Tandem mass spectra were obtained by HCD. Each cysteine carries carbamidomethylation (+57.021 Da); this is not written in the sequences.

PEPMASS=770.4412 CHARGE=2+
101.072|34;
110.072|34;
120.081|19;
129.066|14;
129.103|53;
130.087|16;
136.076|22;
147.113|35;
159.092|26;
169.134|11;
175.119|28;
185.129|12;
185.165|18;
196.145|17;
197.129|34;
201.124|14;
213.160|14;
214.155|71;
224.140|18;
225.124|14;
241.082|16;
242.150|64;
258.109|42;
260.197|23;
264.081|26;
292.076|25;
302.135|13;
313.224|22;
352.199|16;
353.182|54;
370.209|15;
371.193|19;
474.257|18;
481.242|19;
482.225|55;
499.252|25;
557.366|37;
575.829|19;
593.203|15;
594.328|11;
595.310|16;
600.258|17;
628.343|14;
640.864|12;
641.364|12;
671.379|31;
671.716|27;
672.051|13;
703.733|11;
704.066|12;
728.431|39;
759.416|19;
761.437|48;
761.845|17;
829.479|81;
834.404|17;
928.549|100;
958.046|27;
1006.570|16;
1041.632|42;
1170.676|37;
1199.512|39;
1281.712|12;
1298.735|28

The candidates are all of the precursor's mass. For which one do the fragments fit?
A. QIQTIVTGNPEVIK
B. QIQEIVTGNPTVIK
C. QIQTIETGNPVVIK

B

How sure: 99%
Ions assigned: a1 (101.072); y1-H2O (129.103); y1-NH3 (130.087); y1 (147.113); int. IV-CO (185.165); int. VT (201.124); int. IV (213.160); a2 (214.155); b2-H2O (224.140); b2-NH3 (225.124); b2 (242.150); int. QE (258.109); y2 (260.197); b3-H2O (352.199); b3-NH3 (353.182); b3 (370.209); int. IQE (371.193); b4-H2O (481.242); b4-NH3 (482.225); b4 (499.252); y5 (557.366); b5-H2O (594.328); b5-NH3 (595.310); y12-H2O^2 (640.864); y12-H2O^2 13C (641.364); y7 (728.431); precursor-H2O^2 (761.437); y8 (829.479); y9 (928.549); y10 (1041.632); y11 (1170.676); y12-NH3 (1281.712); y12 (1298.735)